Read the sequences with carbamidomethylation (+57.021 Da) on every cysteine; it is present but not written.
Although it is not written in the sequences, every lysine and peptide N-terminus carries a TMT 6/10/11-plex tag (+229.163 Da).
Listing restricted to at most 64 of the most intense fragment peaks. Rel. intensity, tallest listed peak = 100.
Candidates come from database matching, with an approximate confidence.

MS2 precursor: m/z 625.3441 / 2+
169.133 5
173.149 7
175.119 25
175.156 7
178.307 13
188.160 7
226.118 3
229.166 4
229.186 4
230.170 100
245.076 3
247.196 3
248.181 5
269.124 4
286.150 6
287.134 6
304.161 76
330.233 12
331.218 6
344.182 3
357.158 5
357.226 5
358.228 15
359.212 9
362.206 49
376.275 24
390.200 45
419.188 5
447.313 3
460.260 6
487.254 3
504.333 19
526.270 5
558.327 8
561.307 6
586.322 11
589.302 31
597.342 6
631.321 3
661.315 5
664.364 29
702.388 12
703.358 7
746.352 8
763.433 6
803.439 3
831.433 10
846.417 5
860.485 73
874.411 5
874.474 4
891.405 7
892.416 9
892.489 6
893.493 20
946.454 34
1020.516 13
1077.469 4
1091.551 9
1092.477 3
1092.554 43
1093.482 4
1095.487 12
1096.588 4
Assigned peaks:
mz,ion
376.275,y1 +K
447.313,y2 +A
664.364,y4 +GC
763.433,y5 +V
860.485,y6 +P
390.200,b1 +C
487.254,b2 +P
586.322,b3 +V
874.411,b6 +GCA
362.206,a1
558.327,a3
846.417,a6
230.170,intact tag
Peptide call: CPVGCAK [more likely than not] or CPVCGAK [less likely]
These differ by one swap of neighbours.
Precursor neutral mass: 1248.674 Da

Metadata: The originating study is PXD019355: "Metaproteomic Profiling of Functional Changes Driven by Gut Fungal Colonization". In terms of species, the sample is from Mus musculus. Conditions of this sample: material: jejunal tissue. Proteolysis: trypsin. Data were collected with HCD fragmentation on Orbitrap Fusion Lumos.